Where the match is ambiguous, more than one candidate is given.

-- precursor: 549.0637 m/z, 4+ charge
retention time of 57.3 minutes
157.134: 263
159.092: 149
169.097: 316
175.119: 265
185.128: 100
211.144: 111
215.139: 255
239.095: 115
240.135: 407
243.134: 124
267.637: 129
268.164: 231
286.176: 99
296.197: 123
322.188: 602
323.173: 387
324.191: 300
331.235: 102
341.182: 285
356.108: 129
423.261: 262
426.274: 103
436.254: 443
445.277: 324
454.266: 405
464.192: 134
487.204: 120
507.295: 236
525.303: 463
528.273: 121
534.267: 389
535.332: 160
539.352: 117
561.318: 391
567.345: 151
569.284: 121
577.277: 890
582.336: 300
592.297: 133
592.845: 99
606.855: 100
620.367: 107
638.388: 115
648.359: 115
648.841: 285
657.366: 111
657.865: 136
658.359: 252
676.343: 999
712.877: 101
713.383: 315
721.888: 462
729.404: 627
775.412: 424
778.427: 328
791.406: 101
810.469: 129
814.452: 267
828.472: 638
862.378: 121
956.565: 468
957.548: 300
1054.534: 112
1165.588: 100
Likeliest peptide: LPAATLALEEDLKVFHNALK
Match probability: 99%
PTMs: none
Elemental formula: C101H165N25O29
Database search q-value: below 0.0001
Protein match: Neurofibromin (NF1, P21359)
Protein positions: 1726-1745
Organism: Homo sapiens
Measured neutral mass: 2192.226 Da
Order not shown by the fragments: L1-P2, A3-T5, A18-K20
Annotated peaks:
b2+ 211.144
PAA internal 240.135
ATL-H2O internal 268.164
ATL internal 286.176
y3+ 331.235
PAAT internal 341.182
a5+ 426.274
b5-H2O+ 436.254
y4+ 445.277
b5+ 454.266
LEED internal 487.204
PAATLA internal 525.303
y9++ 535.332
a6+ 539.352
b6+ 567.345
y5+ 582.336
y10++ 592.845
b7+ 638.388
y11-H2O++ 648.359
y11++ 657.366
y11++ isotope 657.865
y12-H2O++ 712.877
y12++ 721.888
y6+ 729.404
y13++ 778.427
y7+ 828.472
y8+ 956.565

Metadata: The specimen is from Homo sapiens. Recorded for this sample: strain: HEK293T; material: cells; treatment: paclitaxel (mitotic arrest); time: mitosis; medium: DMEM with 10% fetal bovine serum; extract: anti-FLAG immunoprecipitation, in-gel digest. Protease for the digest: trypsin. These are HCD spectra acquired on Q Exactive HF.